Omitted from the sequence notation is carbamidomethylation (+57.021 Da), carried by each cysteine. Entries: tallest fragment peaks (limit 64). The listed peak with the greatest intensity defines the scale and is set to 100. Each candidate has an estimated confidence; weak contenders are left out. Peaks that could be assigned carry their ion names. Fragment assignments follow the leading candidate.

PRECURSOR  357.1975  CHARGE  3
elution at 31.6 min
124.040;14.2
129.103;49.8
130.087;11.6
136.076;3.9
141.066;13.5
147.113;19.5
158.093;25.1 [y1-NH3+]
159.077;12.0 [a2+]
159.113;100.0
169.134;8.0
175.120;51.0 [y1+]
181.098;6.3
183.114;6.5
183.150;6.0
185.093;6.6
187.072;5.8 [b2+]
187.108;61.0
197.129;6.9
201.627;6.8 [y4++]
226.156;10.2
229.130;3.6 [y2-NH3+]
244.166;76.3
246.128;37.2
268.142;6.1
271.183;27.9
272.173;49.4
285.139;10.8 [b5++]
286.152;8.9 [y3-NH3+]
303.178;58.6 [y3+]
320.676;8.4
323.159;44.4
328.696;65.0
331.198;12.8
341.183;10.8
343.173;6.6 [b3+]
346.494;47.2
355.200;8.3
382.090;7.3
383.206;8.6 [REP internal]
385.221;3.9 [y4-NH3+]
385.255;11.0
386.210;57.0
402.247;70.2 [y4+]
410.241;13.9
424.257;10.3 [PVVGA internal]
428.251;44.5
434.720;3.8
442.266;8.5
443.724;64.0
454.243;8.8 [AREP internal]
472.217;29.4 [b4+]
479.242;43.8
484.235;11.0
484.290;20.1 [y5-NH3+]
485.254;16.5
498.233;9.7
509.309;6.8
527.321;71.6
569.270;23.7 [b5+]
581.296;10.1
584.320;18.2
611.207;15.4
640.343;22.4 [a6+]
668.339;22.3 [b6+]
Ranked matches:
* DAREPVVGAR 0.99
Modifications: none
Theoretical neutral mass: 1068.5676 Da
Precursor mass error: +2.9 ppm
Explained intensity: 27%
Observed mass: 1068.571 Da
Order taken from the database: D1-A2, G8-A9

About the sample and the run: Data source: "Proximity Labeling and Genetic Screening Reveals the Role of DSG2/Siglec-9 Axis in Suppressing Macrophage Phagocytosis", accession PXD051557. Organism of origin: Homo sapiens. Experimental condition: strain: A375 melanoma cell line; material: cells; extract: streptavidin enrichment of biotinylated proteins. The protease here was trypsin. Instrument: Q Exactive (fragmentation by HCD).